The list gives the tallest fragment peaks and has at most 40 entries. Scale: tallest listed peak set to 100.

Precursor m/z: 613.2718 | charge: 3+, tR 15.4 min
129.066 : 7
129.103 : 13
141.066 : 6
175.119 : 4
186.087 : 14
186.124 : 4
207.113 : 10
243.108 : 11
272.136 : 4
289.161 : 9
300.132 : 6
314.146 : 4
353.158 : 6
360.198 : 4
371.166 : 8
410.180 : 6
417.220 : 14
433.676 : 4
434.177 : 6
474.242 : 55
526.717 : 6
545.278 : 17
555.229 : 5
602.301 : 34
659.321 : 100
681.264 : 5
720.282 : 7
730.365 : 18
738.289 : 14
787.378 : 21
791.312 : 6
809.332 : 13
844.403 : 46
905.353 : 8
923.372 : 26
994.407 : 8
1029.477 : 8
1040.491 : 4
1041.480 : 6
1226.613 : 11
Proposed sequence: SFM[Oxidation]GGGGAGAGGAGGAGGAGGAGGR
Certainty: very strong
Elemental formula: C71H112N28O28S
Calculated mass: 1836.7922 Da
Intensity explained: 83%
Backbone bonds with an ion: 15 of 24
Protein's organism: Sordaria macrospora
Stretches of unproven order: S1-A8
Peak assignments: 129.066 is GA internal | 175.119 is y(1) | 186.087 is GGA internal | 207.113 is a(2) | 243.108 is GGGA internal | 272.136 is y(3)-NH3 | 289.161 is y(3) | 360.198 is y(4) | 417.220 is y(5) | 474.242 is y(6) | 545.278 is y(7) | 602.301 is y(8) | 659.321 is y(9) | 681.264 is b(8) | 720.282 is b(9)-H2O | 730.365 is y(10) | 738.289 is b(9) | 787.378 is y(11) | 791.312 is b(10)-H2O | 809.332 is b(10) | 844.403 is y(12) | 905.353 is b(12)-H2O | 923.372 is b(12) | 994.407 is b(13) | 1029.477 is y(15)

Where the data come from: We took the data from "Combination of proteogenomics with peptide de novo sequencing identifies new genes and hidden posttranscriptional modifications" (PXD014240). Origin (species): Sordaria macrospora. The sample: strain: R19027 (wild type); genotype: wild type; genome: PRJNA391581; material: mycelium; time: 7 days; medium: BMM liquid medium; method: trypsin digestion, pH 8. The protein sample was treated with trypsin for digestion.